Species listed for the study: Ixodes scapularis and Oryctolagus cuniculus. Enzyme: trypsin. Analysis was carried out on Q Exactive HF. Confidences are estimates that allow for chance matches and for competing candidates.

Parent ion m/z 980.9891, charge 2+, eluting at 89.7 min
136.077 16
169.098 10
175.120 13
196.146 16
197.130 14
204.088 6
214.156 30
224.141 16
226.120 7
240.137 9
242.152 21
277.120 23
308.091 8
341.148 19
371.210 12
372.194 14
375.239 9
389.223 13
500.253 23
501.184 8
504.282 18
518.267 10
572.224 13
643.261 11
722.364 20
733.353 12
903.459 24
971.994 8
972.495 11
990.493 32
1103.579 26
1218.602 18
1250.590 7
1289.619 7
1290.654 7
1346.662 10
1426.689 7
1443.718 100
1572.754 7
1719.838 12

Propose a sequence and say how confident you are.
QIFEPGADLSGINDESLR (near certain)

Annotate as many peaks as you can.
175.120  y1
375.239  y3
504.282  y4
733.353  y6
903.459  y8
990.493  y9
1103.579  y10
1218.602  y11
1346.662  y13
1443.718  y14
722.364  y14²⁺
1572.754  y15
1719.838  y16
242.152  b2
389.223  b3
518.267  b4
1426.689  y14-NH3
224.141  b2-H2O
371.210  b3-H2O
372.194  b3-NH3
500.253  b4-H2O
214.156  a2
971.994  parent-H2O²⁺
226.120  int PGA
277.120  int FE
341.148  int PGAD
972.495  parent-H2O²⁺ M+1

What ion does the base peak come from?
The signal at m/z 1443.718 corresponds to y14, namely the last 14 residues (PGADLSGINDESLR), charge 1+.